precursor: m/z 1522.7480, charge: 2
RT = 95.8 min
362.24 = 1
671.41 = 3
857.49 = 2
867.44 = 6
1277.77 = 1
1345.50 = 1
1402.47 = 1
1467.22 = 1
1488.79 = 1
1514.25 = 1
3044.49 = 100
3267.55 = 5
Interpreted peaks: {"y6": 671.41, "y7": 857.49, "y13": 1488.79, "b8": 867.44, "precursor-NH3 2+": 1514.25, "precursor": 3044.49}
Call: DPEGELLLGGM(ox)DEALYSGPINWNPVTLK (low)

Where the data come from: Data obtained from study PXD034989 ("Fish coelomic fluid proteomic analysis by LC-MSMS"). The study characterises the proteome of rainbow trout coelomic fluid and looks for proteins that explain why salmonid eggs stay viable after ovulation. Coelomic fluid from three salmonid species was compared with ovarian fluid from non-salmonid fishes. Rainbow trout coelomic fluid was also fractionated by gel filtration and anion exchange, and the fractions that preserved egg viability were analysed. Proteins were digested with trypsin. The mass spectrometer used for acquisition was timsTOF Pro.